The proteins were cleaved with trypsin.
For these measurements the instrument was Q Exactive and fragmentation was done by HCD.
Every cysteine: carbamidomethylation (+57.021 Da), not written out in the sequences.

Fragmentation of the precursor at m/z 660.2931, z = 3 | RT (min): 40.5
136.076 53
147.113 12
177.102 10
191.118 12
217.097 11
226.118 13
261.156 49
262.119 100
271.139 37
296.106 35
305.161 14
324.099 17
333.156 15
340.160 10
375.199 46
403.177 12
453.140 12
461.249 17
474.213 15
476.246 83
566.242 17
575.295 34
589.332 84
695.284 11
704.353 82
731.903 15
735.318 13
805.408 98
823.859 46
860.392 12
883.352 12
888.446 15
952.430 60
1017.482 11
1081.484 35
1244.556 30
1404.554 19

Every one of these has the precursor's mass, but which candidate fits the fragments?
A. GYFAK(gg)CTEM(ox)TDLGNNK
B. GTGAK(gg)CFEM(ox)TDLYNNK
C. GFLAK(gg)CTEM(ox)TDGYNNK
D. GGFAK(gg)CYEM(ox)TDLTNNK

Option D, GGFAK(gg)CYEM(ox)TDLTNNK.

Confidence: 0.99
Fragment matches:
mz,ion
136.076,Imm-Y
147.113,y1
261.156,y2
262.119,b3
296.106,CY-CO internal
305.161,a4
324.099,CY internal
333.156,b4
375.199,y3
403.177,K(gg)C internal
453.140,CYE internal
461.249,FAK(gg) internal
474.213,AK(gg)C internal
476.246,y4
566.242,K(gg)CY internal
575.295,b5
589.332,y5
695.284,K(gg)CYE internal
704.353,y6
735.318,b6
805.408,y7
823.859,y12(2+)
888.446,y8-CH4SO
952.430,y8
1017.482,y9-CH4SO
1081.484,y9
1244.556,y10